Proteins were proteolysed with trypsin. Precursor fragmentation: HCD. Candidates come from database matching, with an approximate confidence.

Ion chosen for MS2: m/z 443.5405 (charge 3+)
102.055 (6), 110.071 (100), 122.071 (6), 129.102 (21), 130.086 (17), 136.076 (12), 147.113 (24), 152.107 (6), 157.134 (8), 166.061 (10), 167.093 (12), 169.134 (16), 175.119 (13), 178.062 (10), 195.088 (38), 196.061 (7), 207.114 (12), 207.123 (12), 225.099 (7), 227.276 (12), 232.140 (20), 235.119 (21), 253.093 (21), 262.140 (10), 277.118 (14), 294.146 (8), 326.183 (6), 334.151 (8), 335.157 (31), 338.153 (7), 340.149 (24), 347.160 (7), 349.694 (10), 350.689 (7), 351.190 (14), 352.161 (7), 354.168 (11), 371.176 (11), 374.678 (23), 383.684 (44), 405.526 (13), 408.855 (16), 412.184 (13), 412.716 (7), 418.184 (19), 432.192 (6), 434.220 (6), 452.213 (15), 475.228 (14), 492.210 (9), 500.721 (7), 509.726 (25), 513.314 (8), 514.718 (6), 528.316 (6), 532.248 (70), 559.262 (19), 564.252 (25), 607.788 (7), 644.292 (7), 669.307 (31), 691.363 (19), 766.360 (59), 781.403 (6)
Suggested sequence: NPVDHPHGGGEGR [very strong]
Chemical formula: C54H81N21O19; Calculated mass: 1327.6018 Da; Matched intensity: 58%; Cleavages seen: 10 of 12; Neutral mass: 1327.600 Da
Peak labels: 175.119 y1, 232.140 y2, 475.228 y5, 532.248 y6, 669.307 y7, 335.157 y7++, 766.360 y8, 383.684 y8++, 452.213 y9++, 509.726 y10++, 559.262 y11++, 607.788 y12++, 405.526 y12+++, 374.678 y8-H2O++, 500.721 y10-H2O++, 294.146 b3-NH3, 167.093 int HG-CO, 195.088 int HG, 207.123 int HP-CO, 225.099 int DH-CO, 235.119 int HP, 253.093 int DH, 352.161 int VDH, 102.055 immonium E, 110.071 immonium H